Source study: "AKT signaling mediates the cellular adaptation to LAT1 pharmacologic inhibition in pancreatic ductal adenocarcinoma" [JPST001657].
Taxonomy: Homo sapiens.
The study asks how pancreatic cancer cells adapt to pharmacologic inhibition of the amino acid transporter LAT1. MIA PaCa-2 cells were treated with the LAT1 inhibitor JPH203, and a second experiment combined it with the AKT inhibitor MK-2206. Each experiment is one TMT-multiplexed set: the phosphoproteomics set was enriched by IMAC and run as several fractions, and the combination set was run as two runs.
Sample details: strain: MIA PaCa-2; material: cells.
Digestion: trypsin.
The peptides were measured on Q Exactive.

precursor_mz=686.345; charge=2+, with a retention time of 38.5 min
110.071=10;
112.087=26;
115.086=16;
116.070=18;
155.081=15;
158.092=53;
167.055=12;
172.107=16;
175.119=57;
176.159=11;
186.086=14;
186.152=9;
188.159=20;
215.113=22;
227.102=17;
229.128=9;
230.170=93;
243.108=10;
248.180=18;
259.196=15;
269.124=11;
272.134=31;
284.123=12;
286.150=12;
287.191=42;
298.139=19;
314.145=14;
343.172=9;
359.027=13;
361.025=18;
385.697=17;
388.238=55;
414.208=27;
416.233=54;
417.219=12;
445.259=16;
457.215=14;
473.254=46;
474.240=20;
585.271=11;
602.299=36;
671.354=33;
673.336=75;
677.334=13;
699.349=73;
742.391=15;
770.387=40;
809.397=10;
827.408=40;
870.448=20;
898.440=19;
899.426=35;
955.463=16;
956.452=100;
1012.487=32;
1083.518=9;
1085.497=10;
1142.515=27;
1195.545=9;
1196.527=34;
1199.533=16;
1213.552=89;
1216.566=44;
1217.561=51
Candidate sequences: {"(+229.16)-GEGPEAGAGGAGGR": "secure, 99%"}
Formula: C52[13C]4H91N18[15N]O21 | Intensity explained: 70% | Backbone bonds with an ion: 11 of 13 | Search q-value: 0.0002 | Organism: Homo sapiens | Precursor neutral mass: 1370.675 Da | Order not fixed by the main ion series: P4-E5
Ions assigned: 956.452 is y12; 230.170 is intact tag; 673.336 is y9; 699.349 is b5; 175.119 is y1; 388.238 is a2; 416.233 is b2; 158.092 is y1-NH3; 473.254 is b3; 287.191 is b1; 770.387 is b6; 827.408 is b7; 602.299 is y8; 899.426 is y11; 671.354 is a5; 1012.487 is b10; 272.134 is y3-NH3; 112.087 is Imm-R-NH3; 215.113 is y2-NH3; 870.448 is a8; 474.240 is y6; 898.440 is b8; 298.139 is int. PEA; 227.102 is int. PE; 955.463 is b9; 445.259 is a3; 259.196 is a1; 742.391 is a6; 155.081 is int. GP; 186.086 is int. GAG; 457.215 is y6-NH3; 677.334 is precursor-H2O^2; 284.123 is int. EGP; 417.219 is y5; 585.271 is y8-NH3; 809.397 is b7-H2O; 243.108 is int. GAGG; 1085.497 is y13; 1083.518 is b11; 343.172 is y4-NH3